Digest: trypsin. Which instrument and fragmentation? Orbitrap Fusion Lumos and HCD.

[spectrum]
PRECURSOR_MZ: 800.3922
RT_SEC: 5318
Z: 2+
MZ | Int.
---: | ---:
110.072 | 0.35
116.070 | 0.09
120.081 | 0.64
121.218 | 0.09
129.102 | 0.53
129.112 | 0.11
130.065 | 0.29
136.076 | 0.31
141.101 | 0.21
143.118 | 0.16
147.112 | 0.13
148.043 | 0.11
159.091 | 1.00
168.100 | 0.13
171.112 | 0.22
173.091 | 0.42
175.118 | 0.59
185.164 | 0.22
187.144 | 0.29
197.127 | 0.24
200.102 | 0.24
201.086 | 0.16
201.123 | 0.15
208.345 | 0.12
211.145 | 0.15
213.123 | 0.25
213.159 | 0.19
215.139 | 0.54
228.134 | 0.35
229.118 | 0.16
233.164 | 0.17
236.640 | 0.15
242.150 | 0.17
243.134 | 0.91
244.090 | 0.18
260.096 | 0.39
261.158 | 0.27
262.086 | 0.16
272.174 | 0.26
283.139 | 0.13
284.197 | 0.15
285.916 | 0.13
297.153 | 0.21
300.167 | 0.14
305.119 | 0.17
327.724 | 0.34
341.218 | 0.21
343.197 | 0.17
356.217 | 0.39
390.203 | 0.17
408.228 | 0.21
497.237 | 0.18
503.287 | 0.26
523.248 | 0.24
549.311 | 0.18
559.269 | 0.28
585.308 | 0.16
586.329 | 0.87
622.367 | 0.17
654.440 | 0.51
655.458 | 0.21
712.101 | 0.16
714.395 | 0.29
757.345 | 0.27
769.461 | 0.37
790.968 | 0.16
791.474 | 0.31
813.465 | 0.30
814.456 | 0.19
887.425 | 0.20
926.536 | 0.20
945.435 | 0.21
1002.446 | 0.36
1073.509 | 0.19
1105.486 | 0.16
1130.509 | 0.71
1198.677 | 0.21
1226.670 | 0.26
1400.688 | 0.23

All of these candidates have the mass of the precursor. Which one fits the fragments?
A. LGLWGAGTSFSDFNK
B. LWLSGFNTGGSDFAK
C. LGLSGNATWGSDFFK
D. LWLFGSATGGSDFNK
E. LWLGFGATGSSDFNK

A

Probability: 0.99
Peak labels: Imm-F 120.081 | y(1)-18 129.102 | a(2) 143.118 | y(1) 147.112 | Imm-W 159.091 | b(2) 171.112 | y(2) 261.158 | b(3) 284.197 | y(3) 408.228 | y(4) 523.248 | y(6) 757.345 | y(8) 945.435 | y(9) 1002.446 | y(10) 1073.509 | y(11) 1130.509